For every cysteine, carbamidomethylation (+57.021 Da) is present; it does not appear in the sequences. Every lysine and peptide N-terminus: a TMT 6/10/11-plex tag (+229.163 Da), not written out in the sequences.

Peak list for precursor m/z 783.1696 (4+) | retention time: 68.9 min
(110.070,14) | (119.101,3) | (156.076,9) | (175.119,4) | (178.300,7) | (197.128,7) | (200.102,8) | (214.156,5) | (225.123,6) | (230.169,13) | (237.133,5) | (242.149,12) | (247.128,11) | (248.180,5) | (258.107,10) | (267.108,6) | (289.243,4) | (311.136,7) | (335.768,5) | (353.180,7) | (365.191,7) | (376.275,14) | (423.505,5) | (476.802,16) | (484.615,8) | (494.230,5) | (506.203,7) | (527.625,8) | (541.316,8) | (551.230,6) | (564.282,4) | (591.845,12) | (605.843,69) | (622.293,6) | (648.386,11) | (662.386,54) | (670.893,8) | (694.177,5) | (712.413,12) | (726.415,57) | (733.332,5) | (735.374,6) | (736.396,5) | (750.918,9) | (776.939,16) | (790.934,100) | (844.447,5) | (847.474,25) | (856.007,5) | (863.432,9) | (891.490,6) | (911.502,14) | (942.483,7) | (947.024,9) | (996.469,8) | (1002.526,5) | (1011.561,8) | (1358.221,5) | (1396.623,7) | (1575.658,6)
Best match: KLHDEEIQELQAQIQEQHVQID
ID confidence: very high, 99%
Molecular formula: C130[13C]8H223N35[15N]2O45 | Calculated mass: 3128.6508 Da | Precursor mass error: -0.5 ppm | Bonds covered: 11 of 21 | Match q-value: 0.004 | Source protein: Vimentin (Vim, P20152) | Location: 236-257 | Protein's organism: Mus musculus | Measured neutral mass: 3128.649 Da | Order taken from the database: K1-D4, Q13-I14, Q15-Q20, I21-D22
Identified fragments: 790.934 b9++; 605.843 b6++; 726.415 b8++; 662.386 b7++; 847.474 b10++; 476.802 b4++; 911.502 b11++; 110.070 immonium H; 230.169 intact tag; 242.149 IQ internal; 247.128 y2; 258.107 QE internal; 947.024 b12++; 484.615 b8+++; 541.316 b5++; 996.469 y8; 527.625 b9+++; 200.102 QA internal; 365.191 QHV internal; 237.133 HV internal; 1002.526 b13-NH3++; 494.230 EQHV internal; 214.156 IQ-CO internal

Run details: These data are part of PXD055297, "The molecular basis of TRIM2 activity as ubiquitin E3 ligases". Species in the dataset: Homo sapiens and Mus musculus. Recorded for this sample: method: TMT isobaric labelling, high pH reversed-phase fractionation, nanoLC-MS/MS DDA; fraction: fraction 10. The digest was prepared with trypsin. The method of fragmentation was HCD.